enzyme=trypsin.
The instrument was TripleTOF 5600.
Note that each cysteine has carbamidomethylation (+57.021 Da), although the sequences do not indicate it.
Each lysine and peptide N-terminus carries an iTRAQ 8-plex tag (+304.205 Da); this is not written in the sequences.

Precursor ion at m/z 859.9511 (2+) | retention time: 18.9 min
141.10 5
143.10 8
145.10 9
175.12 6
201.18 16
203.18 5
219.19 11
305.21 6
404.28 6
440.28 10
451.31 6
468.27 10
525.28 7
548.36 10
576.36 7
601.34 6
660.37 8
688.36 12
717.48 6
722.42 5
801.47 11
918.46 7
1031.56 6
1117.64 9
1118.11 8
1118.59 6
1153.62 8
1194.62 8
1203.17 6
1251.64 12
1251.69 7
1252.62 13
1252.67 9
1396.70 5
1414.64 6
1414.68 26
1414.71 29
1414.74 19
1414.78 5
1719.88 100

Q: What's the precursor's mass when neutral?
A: Subtract 1.00728 from the m/z and multiply the result by 2: 1717.888 Da.

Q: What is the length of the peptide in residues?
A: 13 residues in total.

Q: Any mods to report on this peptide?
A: Nope.

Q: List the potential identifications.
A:
1) YGYLSTENAAAVR, probability 99%

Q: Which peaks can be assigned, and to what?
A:
- 175.12: y1
- 440.28: a1
- 468.27: b1
- 601.34: y6
- 660.37: a3
- 688.36: b3
- 918.46: y9
- 1031.56: y10
- 1118.59: b7
- 1194.62: y11
- 1251.64: y12

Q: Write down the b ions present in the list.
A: b1, b3 and b7.